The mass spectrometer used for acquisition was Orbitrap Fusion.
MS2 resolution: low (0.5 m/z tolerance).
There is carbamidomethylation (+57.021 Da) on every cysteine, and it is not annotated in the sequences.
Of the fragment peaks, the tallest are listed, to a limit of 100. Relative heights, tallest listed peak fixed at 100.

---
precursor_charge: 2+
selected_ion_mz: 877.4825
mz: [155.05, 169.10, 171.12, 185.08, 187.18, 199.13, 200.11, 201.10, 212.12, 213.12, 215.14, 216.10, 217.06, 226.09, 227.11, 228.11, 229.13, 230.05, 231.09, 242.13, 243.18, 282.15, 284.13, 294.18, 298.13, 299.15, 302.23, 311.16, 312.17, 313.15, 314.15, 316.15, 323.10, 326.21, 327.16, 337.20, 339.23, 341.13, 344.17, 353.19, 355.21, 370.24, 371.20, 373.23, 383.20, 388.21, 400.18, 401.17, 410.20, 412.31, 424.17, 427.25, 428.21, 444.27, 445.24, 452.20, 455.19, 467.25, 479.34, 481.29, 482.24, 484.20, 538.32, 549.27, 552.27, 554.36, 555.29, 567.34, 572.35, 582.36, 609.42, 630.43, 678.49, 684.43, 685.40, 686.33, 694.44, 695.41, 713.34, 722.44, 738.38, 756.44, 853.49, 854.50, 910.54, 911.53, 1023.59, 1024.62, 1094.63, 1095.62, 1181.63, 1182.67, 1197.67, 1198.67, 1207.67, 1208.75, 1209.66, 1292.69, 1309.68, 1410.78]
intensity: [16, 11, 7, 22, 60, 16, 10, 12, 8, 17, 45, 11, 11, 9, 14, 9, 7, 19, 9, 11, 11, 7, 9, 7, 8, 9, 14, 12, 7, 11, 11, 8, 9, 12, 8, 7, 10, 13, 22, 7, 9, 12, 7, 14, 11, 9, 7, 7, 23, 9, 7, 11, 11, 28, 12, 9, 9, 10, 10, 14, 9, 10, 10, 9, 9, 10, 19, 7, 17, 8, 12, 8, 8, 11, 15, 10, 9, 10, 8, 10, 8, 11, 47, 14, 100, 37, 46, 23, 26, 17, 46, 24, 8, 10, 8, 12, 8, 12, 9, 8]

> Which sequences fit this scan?
1. TLETQSALGPALQAAFK[Label:13C(6)15N(2)] 0.99

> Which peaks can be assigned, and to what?
y1 155.05, a2 187.18, b2 215.14, y2-H2O 284.13, y2 302.23, a3 316.15, b3-H2O 326.21, b3 344.17, y3-H2O 355.21, y3 373.23, y4 444.27, b4 445.24, y5-H2O 554.36, b5-H2O or y5-NH3 555.29, y5 572.35, y12-H2O++ 582.36, y6 685.40, b7-H2O 713.34, y7-H2O 738.38, y7 756.44, y8 853.49, y8 13C 854.50, y9 910.54, y9 13C 911.53, y10 1023.59, y10 13C 1024.62, y11 1094.63, y11 13C 1095.62, y12 1181.63, b13-H2O or y13-NH3 1292.69, y13 1309.68, y14 1410.78

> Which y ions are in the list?
y1, y2, y3, y4, y5, y6, y7, y8, y9, y10, y11, y12, y13 and y14.